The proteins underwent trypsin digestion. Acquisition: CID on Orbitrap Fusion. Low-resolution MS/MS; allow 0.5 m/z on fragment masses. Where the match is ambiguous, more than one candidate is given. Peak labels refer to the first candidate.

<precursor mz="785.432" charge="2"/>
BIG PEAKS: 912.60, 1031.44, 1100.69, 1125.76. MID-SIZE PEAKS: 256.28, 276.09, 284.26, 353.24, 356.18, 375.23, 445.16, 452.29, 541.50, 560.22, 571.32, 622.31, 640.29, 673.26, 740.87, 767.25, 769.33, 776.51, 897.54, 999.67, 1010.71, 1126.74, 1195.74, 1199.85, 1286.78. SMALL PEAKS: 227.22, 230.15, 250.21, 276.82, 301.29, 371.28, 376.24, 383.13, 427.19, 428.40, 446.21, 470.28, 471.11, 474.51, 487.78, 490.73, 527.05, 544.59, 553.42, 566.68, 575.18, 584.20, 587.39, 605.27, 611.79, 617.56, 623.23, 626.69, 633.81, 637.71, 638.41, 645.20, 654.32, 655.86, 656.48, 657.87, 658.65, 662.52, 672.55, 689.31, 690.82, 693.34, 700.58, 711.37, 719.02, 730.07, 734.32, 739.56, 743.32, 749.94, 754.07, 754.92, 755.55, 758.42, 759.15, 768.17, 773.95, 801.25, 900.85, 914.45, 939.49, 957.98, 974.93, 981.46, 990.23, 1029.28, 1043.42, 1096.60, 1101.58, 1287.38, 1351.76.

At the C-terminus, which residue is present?
That is alanine (A).

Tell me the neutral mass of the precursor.
1568.849 Da, found by subtracting 1.00728 from the m/z and multiplying the difference by 2.

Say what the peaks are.
445.16 (y4) | 560.22 (y5) | 673.26 (y6) | 914.45 (y8) | 1043.42 (y9) | 301.29 (b1) | 656.48 (b4) | 897.54 (b6) | 1010.71 (b7) | 1125.76 (b8) | 1351.76 (b10) | 427.19 (y4-H2O) | 638.41 (b4-H2O) | 776.51 (parent-H2O^2) | 446.21 (y4 iso1) | 1126.74 (b8 iso1)

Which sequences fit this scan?
[TMT6plex]-ALLELQLDPEEA (prob. 99%)

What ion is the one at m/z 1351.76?
The signal at m/z 1351.76 is annotated b10: the first 10 residues (ALLELQLDPE), charge 1+.

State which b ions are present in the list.
b1, b4, b6, b7, b8 and b10.

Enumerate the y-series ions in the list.
y4, y5, y6, y8 and y9.